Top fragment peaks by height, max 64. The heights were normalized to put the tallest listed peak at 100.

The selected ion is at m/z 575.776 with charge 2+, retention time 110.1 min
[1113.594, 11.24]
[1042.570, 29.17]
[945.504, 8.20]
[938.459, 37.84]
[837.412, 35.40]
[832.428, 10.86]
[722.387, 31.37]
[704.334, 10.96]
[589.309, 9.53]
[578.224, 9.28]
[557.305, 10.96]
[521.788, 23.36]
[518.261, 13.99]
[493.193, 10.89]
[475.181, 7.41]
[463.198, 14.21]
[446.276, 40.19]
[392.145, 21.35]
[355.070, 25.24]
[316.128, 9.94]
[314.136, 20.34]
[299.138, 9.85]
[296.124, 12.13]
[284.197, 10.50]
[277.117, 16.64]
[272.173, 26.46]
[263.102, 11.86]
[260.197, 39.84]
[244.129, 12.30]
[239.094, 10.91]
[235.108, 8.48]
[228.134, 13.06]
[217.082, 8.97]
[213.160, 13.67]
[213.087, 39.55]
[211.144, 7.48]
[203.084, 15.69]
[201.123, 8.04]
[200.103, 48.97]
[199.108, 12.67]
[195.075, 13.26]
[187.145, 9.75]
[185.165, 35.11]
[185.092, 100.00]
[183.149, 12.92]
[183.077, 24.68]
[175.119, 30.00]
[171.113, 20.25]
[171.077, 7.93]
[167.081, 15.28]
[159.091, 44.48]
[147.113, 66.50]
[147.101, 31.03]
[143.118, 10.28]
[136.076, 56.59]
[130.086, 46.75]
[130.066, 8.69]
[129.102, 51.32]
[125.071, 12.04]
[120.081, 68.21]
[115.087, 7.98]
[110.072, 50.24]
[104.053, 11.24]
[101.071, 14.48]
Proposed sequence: DPTDFEWLK, 99%
Modified residues: none
Bond coverage: 7 of 8
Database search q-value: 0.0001
Protein match: Dynein gamma chain, flagellar outer arm (ODA2, Q39575)
Residues: 1749-1757
Residues whose order the peaks leave open: F5-E6
Peak assignments:
  120.081 Imm-F
  129.102 y1-H2O
  130.086 y1-NH3
  147.113 y1
  159.091 Imm-W
  171.113 PT-CO internal
  185.092 a2
  195.075 b2-H2O
  199.108 PT internal
  213.087 b2
  217.082 TD internal
  235.108 DF-CO internal
  260.197 y2
  263.102 DF internal
  277.117 FE internal
  296.124 b3-H2O
  314.136 b3
  316.128 EW internal
  392.145 DFE internal
  446.276 y3
  463.198 FEW internal
  493.193 TDFE internal
  518.261 y8++
  557.305 y4-H2O
  578.224 DFEW internal
  722.387 y5
  837.412 y6
  938.459 y7
Looks chimeric with: AQLVAMAPIKDEWVR (3+, m/z 576.32): y1 175.119, b2 200.103, y4 589.309, y5 704.334, y6 832.428, y8 1042.570

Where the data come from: Organism of origin: Chlamydomonas reinhardtii. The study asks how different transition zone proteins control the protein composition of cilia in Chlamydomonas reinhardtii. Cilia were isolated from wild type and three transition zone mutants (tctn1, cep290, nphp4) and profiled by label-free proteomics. Conditions of this sample: strain: 21gr (CC-1690, mt+); genotype: wild type; material: cilia. Digested with trypsin. Fragmentation by HCD; spectra measured on Q Exactive HF.